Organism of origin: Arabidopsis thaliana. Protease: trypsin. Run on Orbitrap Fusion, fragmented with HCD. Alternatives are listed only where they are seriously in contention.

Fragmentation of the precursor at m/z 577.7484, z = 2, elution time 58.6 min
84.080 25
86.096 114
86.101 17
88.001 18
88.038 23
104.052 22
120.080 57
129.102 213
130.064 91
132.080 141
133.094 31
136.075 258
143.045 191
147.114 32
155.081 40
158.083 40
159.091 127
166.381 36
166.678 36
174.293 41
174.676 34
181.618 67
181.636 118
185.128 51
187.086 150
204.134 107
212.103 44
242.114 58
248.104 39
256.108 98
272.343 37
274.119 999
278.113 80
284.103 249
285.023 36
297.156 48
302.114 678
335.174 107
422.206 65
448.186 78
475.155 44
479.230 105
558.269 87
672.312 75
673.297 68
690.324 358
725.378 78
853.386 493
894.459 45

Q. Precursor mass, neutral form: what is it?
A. 1153.482 Da, found by subtracting 1.00728 from the m/z and multiplying the difference by 2.

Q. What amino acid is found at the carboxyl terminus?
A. Lysine [K].

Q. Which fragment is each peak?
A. 147.11 [y(1) +K] | 204.13 [y(2) +G] | 335.17 [y(3) +M] | 422.21 [y(4) +S] | 479.23 [y(5) +G] | 690.32 [y(7) +NP] | 853.39 [y(8) +Y] | 302.11 [b(2) +DW] | 129.10 [y(1)-H2O] | 558.27 [y(6)-H2O] | 672.31 [y(7)-H2O] | 673.30 [y(7)-NH3] | 284.10 [b(2)-H2O] | 88.04 [a(1)] | 274.12 [a(2)] | 155.08 [PG internal] | 212.10 [NP internal] | 242.11 [PGS internal] | 278.11 [YN internal] | 84.08 [imm. K-NH3] | 104.05 [imm. M] | 136.08 [imm. Y] | 159.09 [imm. W]

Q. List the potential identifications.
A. {"DWYNPGSMGK": "99%"}

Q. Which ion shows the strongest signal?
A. The ion a(2) accounts for m/z 274.119: the first 2 residues (DW), charge 1+, minus CO.

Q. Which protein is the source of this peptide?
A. Photosystem I chlorophyll a/b-binding protein 3-1, chloroplastic (LHCA3, Q9SY97), residues 173 to 182.

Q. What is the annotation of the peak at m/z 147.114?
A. m/z 147.114 represents y(1), namely the last residue (K), charge 1+.

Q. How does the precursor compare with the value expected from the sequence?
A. Calculation gives m/z 577.7504, hence an error of -3.5 ppm.